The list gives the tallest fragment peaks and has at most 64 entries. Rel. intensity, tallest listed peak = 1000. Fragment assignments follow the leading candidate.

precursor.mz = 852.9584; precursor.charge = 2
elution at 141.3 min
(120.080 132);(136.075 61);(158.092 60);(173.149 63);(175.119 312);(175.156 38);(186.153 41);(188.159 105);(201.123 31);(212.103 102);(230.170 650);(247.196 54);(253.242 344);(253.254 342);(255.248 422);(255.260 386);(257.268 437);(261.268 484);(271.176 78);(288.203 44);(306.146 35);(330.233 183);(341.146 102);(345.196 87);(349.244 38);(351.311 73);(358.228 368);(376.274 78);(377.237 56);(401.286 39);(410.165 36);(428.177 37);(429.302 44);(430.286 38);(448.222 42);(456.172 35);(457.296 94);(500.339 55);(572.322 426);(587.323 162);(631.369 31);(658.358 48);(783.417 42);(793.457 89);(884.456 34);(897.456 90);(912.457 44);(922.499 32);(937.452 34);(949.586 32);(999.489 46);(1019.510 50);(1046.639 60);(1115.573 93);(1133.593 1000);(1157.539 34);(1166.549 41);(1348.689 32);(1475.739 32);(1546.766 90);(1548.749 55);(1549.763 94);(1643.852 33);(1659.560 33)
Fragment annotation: 175.119 (y1 +R), 288.203 (y2 +L), 401.286 (y3 +L), 793.457 (y7), 922.499 (y8 +E), 1133.593 (y10 +PN), 358.228 (b1 +[+229.1629]-Q), 457.296 (b2 +V), 572.322 (b3 +D), 783.417 (b5 +PN), 912.457 (b6 +E), 999.489 (b7 +S), 158.092 (y1-NH3), 271.176 (y2-NH3), 1019.510 (y9-NH3), 1115.573 (y10-H2O), 330.233 (a1), 429.302 (a2), 306.146 (int. SFA), 341.146 (int. PNE), 428.177 (int. PNES), 456.172 (int. DPNE), 120.080 (immonium F), 230.170 (intact tag)
Possible identities:
#1 [+229.1629]-QVDPNESFASLLR (secure, 99%)
PTMs: a TMT 6/10/11-plex tag on the N-terminus
Molecular formula: C72[13C]4H122N19[15N]O24
Calculated mass: 1703.9045 Da
Precursor mass error: -1.3 ppm
Bond coverage: 9 of 12
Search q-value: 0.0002
Neutral mass: 1703.902 Da
Stretches of unproven order: P4-N5, F8-S10

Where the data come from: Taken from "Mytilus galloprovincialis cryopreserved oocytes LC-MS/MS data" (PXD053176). Species of origin: Mytilus galloprovincialis. The sample: material: oocytes; multiplexed conditions: seawater control, DMSO 1.5 M, ethylene glycol 1.5 M, each cryoprotectant with flash freezing or monitored slow freezing; fraction: 5. Digestion: trypsin. Instrument used: LTQ Orbitrap Elite.